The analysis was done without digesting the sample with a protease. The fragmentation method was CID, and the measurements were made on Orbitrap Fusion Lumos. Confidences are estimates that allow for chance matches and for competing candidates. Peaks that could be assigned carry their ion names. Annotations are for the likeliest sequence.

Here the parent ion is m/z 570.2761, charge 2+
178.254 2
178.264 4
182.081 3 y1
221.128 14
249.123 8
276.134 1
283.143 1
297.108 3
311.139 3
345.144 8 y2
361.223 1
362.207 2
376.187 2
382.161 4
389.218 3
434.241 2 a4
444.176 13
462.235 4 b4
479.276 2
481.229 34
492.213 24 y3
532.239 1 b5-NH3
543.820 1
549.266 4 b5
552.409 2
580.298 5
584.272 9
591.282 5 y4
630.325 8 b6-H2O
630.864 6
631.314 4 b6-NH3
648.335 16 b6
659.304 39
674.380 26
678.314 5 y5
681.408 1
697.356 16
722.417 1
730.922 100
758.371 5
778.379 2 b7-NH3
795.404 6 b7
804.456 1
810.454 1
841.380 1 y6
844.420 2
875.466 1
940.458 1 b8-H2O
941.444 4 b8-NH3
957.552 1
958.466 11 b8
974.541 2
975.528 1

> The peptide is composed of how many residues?
Length: 9 residues.

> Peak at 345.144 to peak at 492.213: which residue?
Peak-to-peak difference 147.069; matches phenylalanine (F), residue mass 147.068.

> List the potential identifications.
* ALNYSVFYY (99%)
Apparently also in the isolation window: AEPDFVVTDF, 2+, precursor 570.27. Ions: y3 382.161, y4 481.229, y5 580.298, b6 659.304, b7 758.371